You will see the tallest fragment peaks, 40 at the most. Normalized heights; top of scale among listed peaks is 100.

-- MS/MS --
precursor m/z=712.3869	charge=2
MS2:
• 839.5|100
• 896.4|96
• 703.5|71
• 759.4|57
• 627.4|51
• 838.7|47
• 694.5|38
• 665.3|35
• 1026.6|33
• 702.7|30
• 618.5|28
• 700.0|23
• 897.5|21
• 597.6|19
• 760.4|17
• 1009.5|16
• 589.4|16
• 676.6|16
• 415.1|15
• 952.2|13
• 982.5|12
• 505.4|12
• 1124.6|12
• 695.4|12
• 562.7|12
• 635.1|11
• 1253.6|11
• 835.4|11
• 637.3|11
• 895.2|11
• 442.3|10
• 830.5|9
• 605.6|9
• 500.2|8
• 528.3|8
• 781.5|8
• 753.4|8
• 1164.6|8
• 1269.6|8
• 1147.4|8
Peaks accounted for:
  442.3 y4
  589.4 y5 +F
  759.4 y7 +GL
  896.4 y8 +H
  1009.5 y9 +I
  505.4 y9^2
  1124.6 y10 +D
  562.7 y10^2
  1253.6 y11 +E
  627.4 y11^2
  415.1 b4
  528.3 b5 +I
  665.3 b6 +H
  835.4 b8 +GL
  982.5 b9 +F
  1269.6 b12 +SLS
  618.5 y11-H2O^2
  1164.6 b11-H2O
  500.2 a5
  703.5 parent-H2O^2
  760.4 y7+i
  897.5 y8+i
Shortlist: {"AVEDIHGLFSLSK(+8)": "99%"}
Modified residues: a heavy SILAC label on K13; Elemental formula: C58[13C]6H102N14[15N]2O20; Backbone bonds with an ion: 8 of 12; From protein: Eukaryotic translation initiation factor 3 subunit A (EIF3A, Q14152); Stretches of unproven order: A1-V2, G7-L8, S10-S12

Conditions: The sample originates from Homo sapiens. Sample conditions: strain: 293T; material: cell lysate; extract: streptavidin affinity purification. Cleaved with trypsin. Instrument = LTQ Orbitrap Velos. Expect fragment mass errors of up to 0.5 m/z.